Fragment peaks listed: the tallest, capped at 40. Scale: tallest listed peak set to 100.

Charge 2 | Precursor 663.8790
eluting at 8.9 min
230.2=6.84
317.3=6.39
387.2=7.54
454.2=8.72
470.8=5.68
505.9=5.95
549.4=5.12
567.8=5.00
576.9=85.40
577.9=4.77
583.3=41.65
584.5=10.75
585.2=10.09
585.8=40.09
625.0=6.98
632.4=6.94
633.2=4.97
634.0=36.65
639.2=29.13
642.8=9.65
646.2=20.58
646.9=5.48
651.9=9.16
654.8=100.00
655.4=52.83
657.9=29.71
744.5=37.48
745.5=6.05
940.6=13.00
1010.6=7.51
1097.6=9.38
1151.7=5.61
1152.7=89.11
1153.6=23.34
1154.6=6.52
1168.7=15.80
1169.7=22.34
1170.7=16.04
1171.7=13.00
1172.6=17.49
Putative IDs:
- (tmt)-SHEK(tmt)PDR [0.90]
Mods: a TMT 6/10/11-plex tag on the N-terminus and a TMT 6/10/11-plex tag on K4 | Elemental formula: C51[13C]8H97N15[15N]2O17 | Precursor error: -1.7 ppm | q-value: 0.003 | From protein: Polyglutamine-binding protein 1 (Pqbp1, Q91VJ5) | Taxon: Mus musculus | Measured neutral mass: 1325.743 Da | Order taken from the database: P5-D6
Fragment ions:
  654.8 precursor-H2O++
  1152.7 b6
  576.9 b6++
  583.3 b3
  744.5 y4
  1153.6 b6 isotope
  940.6 b4
  454.2 b2
  387.2 y3
  1010.6 y6
  317.3 b1
  745.5 y4 isotope
  505.9 y6++
  470.8 b4++

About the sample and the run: Biological source: Mus musculus. The enzyme used for digestion was trypsin. Instrument: Orbitrap Fusion Lumos; fragmentation: CID. Fragments were measured at unit resolution, so match them within 0.5 m/z.